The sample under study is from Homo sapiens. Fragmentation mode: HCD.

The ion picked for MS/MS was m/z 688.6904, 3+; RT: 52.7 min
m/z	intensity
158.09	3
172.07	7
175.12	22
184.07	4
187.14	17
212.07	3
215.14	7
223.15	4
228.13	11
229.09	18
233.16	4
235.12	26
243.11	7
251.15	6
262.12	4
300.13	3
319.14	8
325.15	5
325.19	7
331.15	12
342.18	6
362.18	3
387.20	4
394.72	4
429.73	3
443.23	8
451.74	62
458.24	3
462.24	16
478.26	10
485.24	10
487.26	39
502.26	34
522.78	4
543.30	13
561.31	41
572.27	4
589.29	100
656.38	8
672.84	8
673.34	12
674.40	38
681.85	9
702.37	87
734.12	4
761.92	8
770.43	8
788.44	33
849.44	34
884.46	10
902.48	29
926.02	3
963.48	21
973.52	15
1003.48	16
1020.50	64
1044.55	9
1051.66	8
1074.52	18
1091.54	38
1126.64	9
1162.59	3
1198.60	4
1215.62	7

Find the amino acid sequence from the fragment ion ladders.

The 3+ precursor at m/z 688.6904 corresponds to a neutral mass of 2063.049 Da.

y series, C-terminal end first, starting from the mass of water plus a proton (19.018):
y1 175.12: +156.10 = R
y 502.26: +327.14 = a stretch of undetermined residues
y 589.29: +87.03 = S
y 702.37: +113.08 = L/I
y 849.44: +147.07 = F
y 963.48: +114.04 = N
y 1020.50: +57.02 = G
y 1091.54: +71.04 = A
y 1162.59: +71.05 = A
End of the y ladder to MH+: 901.47 = a stretch of undetermined residues

Stepping through the b ions from the N-terminus, beginning from a proton (1.007):
b2 235.12: +234.11 = a gap that may be A + Y, or F + S, or H + P (this step gives no order)
b4 462.24: +227.12 = a gap that may be A + R, or L/I + N, or Q + V (this step gives no order)
b5 561.31: +99.07 = V
b6 674.40: +113.09 = L/I
b7 788.44: +114.04 = N
b8 902.48: +114.04 = N
b9 973.52: +71.04 = A
b10 1044.55: +71.03 = A
b12 1215.62: +171.07 = a gap that may be G + N (this step gives no order)

Reading, N- to C-terminus: [234.11][227.12]VLNNAAGNFLS[327.14]R (unresolved stretches are given as masses). Mass does not tell L from I, so L stands for either.

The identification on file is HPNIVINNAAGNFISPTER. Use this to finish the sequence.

234.11 = HP (calculated 234.112)
227.12 = NI (calculated 227.127)
327.14 = PTE (calculated 327.143)
Calculated mass 2063.055 Da; observed 2063.049 Da.

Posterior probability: 99%
Fragment assignments:
- 158.09: y1-17
- 172.07: internal-GN
- 175.12: y1
- 228.13: internal-NI
- 229.09: internal-NN
- 235.12: b2
- 243.11: internal-AGN
- 262.12: internal-NF
- 300.13: internal-NNA
- 319.14: internal-GNF
- 325.19: internal-PNI
- 331.15: b3-18
- 342.18: internal-INN
- 394.72: b7^2
- 443.23: b8-17^2
- 451.74: b8^2
- 462.24: b4
- 478.26: b9-18^2
- 485.24: y4-17
- 487.26: b9^2
- 502.26: y4
- 522.78: b10^2
- 543.30: b5-18
- 561.31: b5
- 572.27: y5-17
- 589.29: y5
- 656.38: b6-18
- 672.84: b13-18^2
- 673.34: b13-18^2 isotope
- 674.40: b6
- 681.85: b13^2
- 702.37: y6
- 770.43: b7-18
- 788.44: b7
- 849.44: y7
- 884.46: b8-18
- 902.48: b8
- 963.48: y8
- 973.52: b9
- 1003.48: y9-17
- 1020.50: y9
- 1044.55: b10
- 1074.52: y10-17
- 1091.54: y10
- 1162.59: y11
- 1198.60: b12-17
- 1215.62: b12